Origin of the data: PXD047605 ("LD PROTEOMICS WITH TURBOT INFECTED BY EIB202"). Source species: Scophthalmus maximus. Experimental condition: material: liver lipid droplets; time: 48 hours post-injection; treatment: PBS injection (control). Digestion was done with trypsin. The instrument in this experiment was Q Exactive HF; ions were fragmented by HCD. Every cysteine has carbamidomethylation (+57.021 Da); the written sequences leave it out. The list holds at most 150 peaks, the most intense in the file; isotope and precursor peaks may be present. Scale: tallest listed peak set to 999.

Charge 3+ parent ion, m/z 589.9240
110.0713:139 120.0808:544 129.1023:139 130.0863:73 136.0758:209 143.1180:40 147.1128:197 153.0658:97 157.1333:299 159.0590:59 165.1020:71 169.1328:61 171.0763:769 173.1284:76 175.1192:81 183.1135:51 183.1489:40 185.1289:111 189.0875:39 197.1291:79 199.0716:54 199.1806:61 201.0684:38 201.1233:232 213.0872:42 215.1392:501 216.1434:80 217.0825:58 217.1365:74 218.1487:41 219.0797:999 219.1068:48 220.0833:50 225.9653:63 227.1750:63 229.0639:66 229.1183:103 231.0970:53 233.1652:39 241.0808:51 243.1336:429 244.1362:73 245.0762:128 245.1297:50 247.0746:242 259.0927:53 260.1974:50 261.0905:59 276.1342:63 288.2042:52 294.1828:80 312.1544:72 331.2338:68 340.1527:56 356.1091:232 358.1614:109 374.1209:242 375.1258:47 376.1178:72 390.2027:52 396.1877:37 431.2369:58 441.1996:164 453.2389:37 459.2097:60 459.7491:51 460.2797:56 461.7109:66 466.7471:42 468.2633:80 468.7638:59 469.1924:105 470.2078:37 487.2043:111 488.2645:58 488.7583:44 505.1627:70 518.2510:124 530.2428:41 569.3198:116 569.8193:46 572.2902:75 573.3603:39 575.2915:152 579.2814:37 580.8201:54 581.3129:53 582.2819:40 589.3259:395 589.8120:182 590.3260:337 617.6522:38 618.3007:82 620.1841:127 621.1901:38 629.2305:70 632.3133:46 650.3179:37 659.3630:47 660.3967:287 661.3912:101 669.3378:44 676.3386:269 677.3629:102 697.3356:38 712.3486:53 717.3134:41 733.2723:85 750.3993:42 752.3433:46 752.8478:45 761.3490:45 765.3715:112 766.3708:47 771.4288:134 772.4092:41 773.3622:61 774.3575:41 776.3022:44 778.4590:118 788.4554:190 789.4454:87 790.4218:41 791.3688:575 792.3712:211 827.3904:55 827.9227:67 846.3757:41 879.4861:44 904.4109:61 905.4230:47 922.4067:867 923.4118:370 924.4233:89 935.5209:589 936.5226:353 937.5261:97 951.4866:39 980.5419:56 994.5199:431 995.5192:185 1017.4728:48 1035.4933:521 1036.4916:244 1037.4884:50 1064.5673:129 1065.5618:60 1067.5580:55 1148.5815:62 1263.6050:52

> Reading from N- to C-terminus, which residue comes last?
K, lysine.

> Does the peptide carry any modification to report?
No modifications to list.

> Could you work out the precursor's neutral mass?
Multiplying (m/z − 1.00728) by 3 gives a neutral mass of 1766.750 Da.

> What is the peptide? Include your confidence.
* DMEEDIIMDTSGHFK (prob. 99%)

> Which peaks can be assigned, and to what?
219.0797 is a2 | 922.4067 is y8 | 791.3688 is y7 | 120.0808 is Imm-F | 1035.4933 is y9 | 923.4118 is y8 isotope | 676.3386 is y6 | 1036.4916 is y9 isotope | 374.1209 is int(EED) | 247.0746 is b2 | 356.1091 is int(EED-H2O) | 792.3712 is y7 isotope | 147.1128 is y1 | 575.2915 is y5 | 129.1023 is y1-H2O | 110.0713 is Imm-H | 620.1841 is b5 | 518.2510 is y9++ | 487.2043 is int(EEDI) | 358.1614 is int(EDI) | 924.4233 is y8 2nd isotope | 733.2723 is b6 | 294.1828 is y2 | 130.0863 is y1-NH3 | 376.1178 is b3 | 505.1627 is b4 | 229.0639 is b2-H2O | 461.7109 is y8++ | 1148.5815 is y10 | 904.4109 is y8-H2O | 773.3622 is y7-H2O | 431.2369 is y3 | 488.2645 is y4 | 340.1527 is int(EDI-H2O) | 1263.6050 is y11 | 1037.4884 is y9 2nd isotope | 220.0833 is a2 isotope | 1017.4728 is y9-H2O | 375.1258 is int(EED) isotope | 632.3133 is y11++ | 752.3433 is y13-H2O++ | 752.8478 is y13-H2O++ isotope | 761.3490 is y13++ | 621.1901 is b5 isotope | 396.1877 is y7++
Looks chimeric with: LEFQSLEALK (2+), giving 243.1336 is b2 | 260.1974 is y2 | 331.2338 is y3 | 390.2027 is b3 | 460.2797 is y4 | 573.3603 is y5 | 660.3967 is y6 | 788.4554 is y7 | 935.5209 is y8 | 1064.5673 is y9